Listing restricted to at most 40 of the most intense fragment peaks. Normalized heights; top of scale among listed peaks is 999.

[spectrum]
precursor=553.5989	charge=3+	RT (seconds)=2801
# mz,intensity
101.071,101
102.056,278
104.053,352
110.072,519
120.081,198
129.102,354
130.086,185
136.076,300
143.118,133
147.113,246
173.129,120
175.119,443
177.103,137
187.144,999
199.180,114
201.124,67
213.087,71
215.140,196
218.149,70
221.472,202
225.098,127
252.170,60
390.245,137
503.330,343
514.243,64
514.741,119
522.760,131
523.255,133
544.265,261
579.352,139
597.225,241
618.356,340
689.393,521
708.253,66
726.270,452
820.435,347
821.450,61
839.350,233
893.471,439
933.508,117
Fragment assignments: [(175.119, "y1"), (390.245, "y3"), (503.330, "y4"), (252.170, "y4²⁺"), (618.356, "y5"), (689.393, "y6"), (820.435, "y7"), (225.098, "b2"), (597.225, "b5"), (726.270, "b6"), (839.350, "b7"), (708.253, "b6-H2O"), (173.129, "internal IS-CO"), (201.124, "internal IS"), (101.071, "imm Q"), (102.056, "imm E"), (104.053, "imm M"), (110.072, "imm H")]
Match: HSEQDELMADISKR, probability 65% / HSEQN[Deamidated]ELMADISKR, probability 20% / HSEQ[Deamidated]NELMADISKR, probability 5%
Observed mass: 1657.775 Da

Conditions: The origin of the sample is Homo sapiens. Digestion protease: trypsin. MS2 fragmentation method: HCD.